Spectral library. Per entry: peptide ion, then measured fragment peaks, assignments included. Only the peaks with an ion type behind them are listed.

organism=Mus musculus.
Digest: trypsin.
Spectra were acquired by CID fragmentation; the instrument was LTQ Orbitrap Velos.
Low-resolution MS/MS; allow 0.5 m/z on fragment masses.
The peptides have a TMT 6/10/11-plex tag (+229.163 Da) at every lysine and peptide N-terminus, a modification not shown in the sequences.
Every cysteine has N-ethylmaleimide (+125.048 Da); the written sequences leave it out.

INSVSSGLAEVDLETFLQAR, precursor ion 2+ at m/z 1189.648
457.36 13 <b2>
516.28 11 <a3>
544.30 21 <b3>
634.48 13 <y5>
643.47 27 <b4>
730.38 25 <b5>
735.36 24 <y6>
817.48 11 <b6>
874.46 22 <b7>
875.42 10 <b7 isotope>
959.59 14 <a8 or y8-H2O>
977.51 100 <y8>
978.50 78 <y8 isotope>
987.58 30 <b8>
1041.52 12 <b9-NH3>
1058.49 35 <b9>
1059.54 20 <b9 isotope>
1092.49 26 <y9>
1093.51 18 <y9 isotope>
1286.57 13 <b11>
1384.64 14 <b12-NH3>
1391.64 28 <y12>
1401.67 59 <b12>
1561.76 13 <y14>
1643.74 16 <b14>
1644.69 17 <b14 isotope>
1648.86 12 <y15>
1735.87 31 <y16>
Reliability: 0.99

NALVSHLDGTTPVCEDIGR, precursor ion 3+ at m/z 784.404
345.18 10 <y3>
426.34 43 <b6²⁺>
482.76 24 <b7²⁺>
507.37 7 <y8²⁺>
528.32 11 <b3>
540.28 32 <b8²⁺>
568.71 8 <b9²⁺>
610.58 54 <b10-H2O²⁺>
619.43 16 <b10²⁺>
627.35 18 <b4>
628.42 9 <b4 isotope>
669.94 32 <b11²⁺>
714.41 26 <b5>
715.38 12 <b5 isotope>
759.08 5 <b13-H2O²⁺>
817.40 10 <y6>
851.53 11 <b6>
852.44 6 <b6 isotope>
853.90 8 <y15-H2O²⁺>
863.17 7 <y15²⁺>
946.91 6 <b15²⁺>
1004.24 29 <b16²⁺ or y18²⁺>
1013.42 100 <y8>
1014.45 68 <y8 isotope>
1060.78 5 <b17²⁺>
1114.47 23 <y9>
1115.46 17 <y9 isotope>
1215.44 8 <y10>
1272.51 20 <y11>
1273.52 14 <y11 isotope>
1369.55 5 <y12-H2O>
1387.61 19 <y12>
1500.69 6 <y13>
1501.67 7 <y13 isotope>
Reliability: 0.99

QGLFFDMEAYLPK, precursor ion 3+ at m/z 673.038
376.23 2 <y1>
473.29 71 <y2>
474.26 9 <y2 isotope>
586.39 8 <y3>
587.39 2 <y3 isotope>
599.44 9 <b8²⁺>
634.81 26 <b9²⁺>
716.47 78 <b10²⁺>
749.47 5 <y4>
750.55 1 <y4 isotope>
772.98 100 <b11²⁺>
820.52 2 <y5>
937.45 2 <b6>
1197.53 1 <b8>
1268.54 9 <b9>
1269.53 2 <b9 isotope>
1431.66 2 <b10>
Reliability: 0.99

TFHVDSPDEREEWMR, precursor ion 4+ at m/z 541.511
308.22 11 <b3²⁺>
357.68 3 <b4²⁺>
415.18 11 <b5²⁺>
453.83 4 <y6²⁺>
458.80 11 <b6²⁺>
478.29 8 <b2>
479.27 1 <b2 isotope>
492.10 2 <y3>
518.40 100 <y7²⁺>
564.93 59 <b8²⁺>
615.34 9 <b3>
616.29 2 <b3 isotope>
624.28 5 <y9²⁺>
667.89 17 <y10²⁺>
714.41 2 <b4>
725.22 20 <y11²⁺>
774.92 11 <y12²⁺>
Reliability: 0.99

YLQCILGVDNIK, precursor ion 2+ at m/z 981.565
376.31 59 <y1>
506.30 22 <b2>
603.35 100 <y3>
604.36 48 <y3 isotope>
634.42 27 <b3>
718.48 37 <y4>
817.51 39 <y5>
862.47 50 <b4>
874.52 59 <y6>
1088.53 51 <b6>
1145.53 26 <b7>
1244.65 24 <b8>
1328.76 33 <y9>
1359.64 56 <b9>
Reliability: 0.99